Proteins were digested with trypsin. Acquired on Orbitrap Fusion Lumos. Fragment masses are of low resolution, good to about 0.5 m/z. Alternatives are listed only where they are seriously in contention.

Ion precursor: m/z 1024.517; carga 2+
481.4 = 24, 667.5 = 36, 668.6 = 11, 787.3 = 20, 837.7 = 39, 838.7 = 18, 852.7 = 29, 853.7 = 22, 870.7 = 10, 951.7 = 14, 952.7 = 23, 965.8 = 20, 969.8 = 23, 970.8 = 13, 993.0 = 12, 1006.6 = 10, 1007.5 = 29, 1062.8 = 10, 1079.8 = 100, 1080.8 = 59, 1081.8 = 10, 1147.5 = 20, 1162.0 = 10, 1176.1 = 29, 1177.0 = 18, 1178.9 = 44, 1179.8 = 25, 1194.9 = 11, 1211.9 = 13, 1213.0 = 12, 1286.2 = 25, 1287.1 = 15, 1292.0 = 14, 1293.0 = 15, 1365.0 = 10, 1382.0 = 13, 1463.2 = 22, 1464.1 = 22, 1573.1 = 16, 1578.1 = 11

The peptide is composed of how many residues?
19 residues.

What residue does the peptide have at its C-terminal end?
K (lysine).

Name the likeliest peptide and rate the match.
{"ELDLDGNLVNQGLSVYGNK": "almost certain"}

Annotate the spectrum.
1079.8 -> y10 | 1080.8 -> y10 iso1 | 1178.9 -> y11 | 837.7 -> y8 | 667.5 -> y6 | 852.7 -> b8-H2O | 1179.8 -> y11 iso1 | 481.4 -> y4 | 969.8 -> b9 | 952.7 -> b9-NH3 | 1463.2 -> y14 | 1464.1 -> y14 iso1 | 965.8 -> y9 | 838.7 -> y8 iso1 | 1292.0 -> y12 | 951.7 -> b9-H2O | 1382.0 -> b13 | 1211.9 -> b11 | 970.8 -> b9 iso1 | 1213.0 -> b11 iso1 | 668.6 -> y6 iso1 | 1194.9 -> b11-NH3 | 1578.1 -> y15 | 870.7 -> b8 | 1062.8 -> y10-NH3 | 1365.0 -> b13-NH3

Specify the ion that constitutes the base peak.
The peak at m/z 1079.8 comes from y10, that is, the last 10 residues (NQGLSVYGNK), charge 1+.